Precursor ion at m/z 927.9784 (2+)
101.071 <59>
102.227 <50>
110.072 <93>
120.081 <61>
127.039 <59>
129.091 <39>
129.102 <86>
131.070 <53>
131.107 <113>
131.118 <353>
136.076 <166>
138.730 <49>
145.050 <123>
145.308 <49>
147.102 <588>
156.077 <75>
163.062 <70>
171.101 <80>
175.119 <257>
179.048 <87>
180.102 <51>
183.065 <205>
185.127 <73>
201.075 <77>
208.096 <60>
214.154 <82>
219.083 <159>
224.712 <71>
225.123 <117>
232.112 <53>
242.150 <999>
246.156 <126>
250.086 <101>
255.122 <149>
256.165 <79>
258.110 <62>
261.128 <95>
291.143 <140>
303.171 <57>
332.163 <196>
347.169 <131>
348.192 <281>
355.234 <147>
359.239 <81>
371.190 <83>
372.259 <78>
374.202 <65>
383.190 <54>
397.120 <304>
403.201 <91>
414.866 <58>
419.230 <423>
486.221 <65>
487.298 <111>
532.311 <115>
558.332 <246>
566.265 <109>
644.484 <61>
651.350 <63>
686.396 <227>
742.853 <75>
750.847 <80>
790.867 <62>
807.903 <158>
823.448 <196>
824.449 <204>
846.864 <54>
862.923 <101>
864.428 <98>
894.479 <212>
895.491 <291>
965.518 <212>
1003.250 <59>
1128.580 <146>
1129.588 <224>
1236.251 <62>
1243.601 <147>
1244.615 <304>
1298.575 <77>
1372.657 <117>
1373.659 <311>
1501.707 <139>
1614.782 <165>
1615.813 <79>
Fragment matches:
* 175.119 = y1 +R
* 246.156 = y2 +A
* 359.239 = y3 +L
* 487.298 = y4 +Q
* 558.332 = y5 +A
* 686.396 = y6 +Q
* 823.448 = y7 +H
* 894.479 = y8 +A
* 965.518 = y9 +A
* 1128.580 = y10 +Y
* 1243.601 = y11 +D
* 1372.657 = y12 +E
* 242.150 = b2 +LQ
* 355.234 = b3 +L
* 862.923 = y15-NH3++
* 225.123 = b2-NH3
* 214.154 = a2
* 371.190 = LQE internal
* 486.221 = LQED internal
* 101.071 = immonium Q
* 110.072 = immonium H
* 136.076 = immonium Y
* 824.449 = y7 iso1
Best candidate: LQLQEDYAAHQAQLAR
Confidence in the match: 99%
Modifications: none | Formula: C80H127N25O26 | Calculated monoisotopic mass: 1853.9384 Da | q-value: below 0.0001 | Species: Chlamydomonas reinhardtii | Measured neutral mass: 1853.942 Da | Residues the ladder does not order: L1-Q2

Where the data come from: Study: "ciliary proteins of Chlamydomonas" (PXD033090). Biological source: Chlamydomonas reinhardtii. Recorded for this sample: strain: 21gr (CC-1690, mt+); genotype: wild type; material: cilia. Protein digestion was performed with trypsin. The instrument in this experiment was Q Exactive HF; ions were fragmented by HCD.